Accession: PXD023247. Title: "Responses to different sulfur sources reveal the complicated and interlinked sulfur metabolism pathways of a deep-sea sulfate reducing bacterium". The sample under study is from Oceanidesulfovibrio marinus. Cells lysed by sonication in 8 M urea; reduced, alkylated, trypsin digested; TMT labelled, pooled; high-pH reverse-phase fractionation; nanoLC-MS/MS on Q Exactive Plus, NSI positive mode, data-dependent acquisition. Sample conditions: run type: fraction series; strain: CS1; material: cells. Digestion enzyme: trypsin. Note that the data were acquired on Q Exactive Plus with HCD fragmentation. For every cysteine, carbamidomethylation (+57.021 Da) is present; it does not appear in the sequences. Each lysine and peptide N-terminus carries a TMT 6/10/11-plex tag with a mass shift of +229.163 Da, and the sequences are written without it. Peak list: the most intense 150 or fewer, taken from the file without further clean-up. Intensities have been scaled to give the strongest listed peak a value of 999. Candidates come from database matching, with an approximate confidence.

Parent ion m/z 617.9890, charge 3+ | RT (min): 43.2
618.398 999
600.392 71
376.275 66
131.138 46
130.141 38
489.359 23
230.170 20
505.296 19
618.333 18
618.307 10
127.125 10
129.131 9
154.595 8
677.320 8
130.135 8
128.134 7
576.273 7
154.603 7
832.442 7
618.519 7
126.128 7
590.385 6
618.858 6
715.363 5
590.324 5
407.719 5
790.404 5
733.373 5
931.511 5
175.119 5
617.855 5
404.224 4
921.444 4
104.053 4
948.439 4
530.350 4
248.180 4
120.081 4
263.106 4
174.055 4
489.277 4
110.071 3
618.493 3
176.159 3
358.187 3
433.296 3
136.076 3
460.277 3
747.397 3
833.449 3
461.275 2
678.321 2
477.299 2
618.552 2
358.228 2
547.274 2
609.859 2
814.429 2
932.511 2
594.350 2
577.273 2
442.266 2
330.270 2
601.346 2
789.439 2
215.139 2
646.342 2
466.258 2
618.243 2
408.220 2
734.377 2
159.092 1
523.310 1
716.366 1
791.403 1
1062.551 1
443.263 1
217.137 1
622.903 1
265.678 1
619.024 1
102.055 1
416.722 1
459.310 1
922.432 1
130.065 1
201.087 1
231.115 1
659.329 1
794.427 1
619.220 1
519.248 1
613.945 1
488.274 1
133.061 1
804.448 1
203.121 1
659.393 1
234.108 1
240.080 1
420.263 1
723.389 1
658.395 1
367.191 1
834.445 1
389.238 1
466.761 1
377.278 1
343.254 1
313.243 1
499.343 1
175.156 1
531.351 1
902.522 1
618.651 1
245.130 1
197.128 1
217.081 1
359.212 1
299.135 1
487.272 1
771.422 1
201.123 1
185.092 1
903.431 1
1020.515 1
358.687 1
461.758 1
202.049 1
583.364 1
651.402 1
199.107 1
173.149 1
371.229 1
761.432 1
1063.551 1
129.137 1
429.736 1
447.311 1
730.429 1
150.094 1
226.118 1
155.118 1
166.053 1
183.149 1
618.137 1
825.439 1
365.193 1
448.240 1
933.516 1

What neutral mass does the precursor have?
1850.945 Da. Working: subtract the proton mass 1.00728 from the m/z, then multiply by 3.

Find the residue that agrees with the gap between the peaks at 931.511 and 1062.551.
The distance between the peaks is 131.040, which fits the residue mass of methionine (M), 131.040.

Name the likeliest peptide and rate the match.
EMGVSVVMLTGDTQR
Confidence in the match: 0.99

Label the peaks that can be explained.
imm(E) = 102.055 | imm(M) = 104.053 | reporter ion = 126.128 | reporter ion = 127.125 | reporter ion = 128.134 | reporter ion = 129.131 | reporter ion = 129.137 | reporter ion = 130.135 | reporter ion = 130.141 | reporter ion = 131.138 | y1 = 175.119 | intact tag = 230.170 | b1 = 359.212 | y3 = 404.224 | y4 = 519.248 | b3 = 547.274 | y5 = 576.273 | y5 isotope = 577.273 | b4 = 646.342 | y6 = 677.320 | y6 isotope = 678.321 | b5-H2O = 715.363 | b5-H2O isotope = 716.366 | b5 = 733.373 | b5 isotope = 734.377 | y7 = 790.404 | y7 isotope = 791.403 | a6 = 804.448 | b6-H2O = 814.429 | b6 = 832.442 | b6 isotope = 833.449 | y8-H2O = 903.431 | y8 = 921.444 | b7 = 931.511 | b7 isotope = 932.511 | b7 2nd isotope = 933.516 | y9 = 1020.515 | b8 = 1062.551 | b8 isotope = 1063.551

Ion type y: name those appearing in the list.
y1, y3, y4, y5, y6, y7, y8 and y9.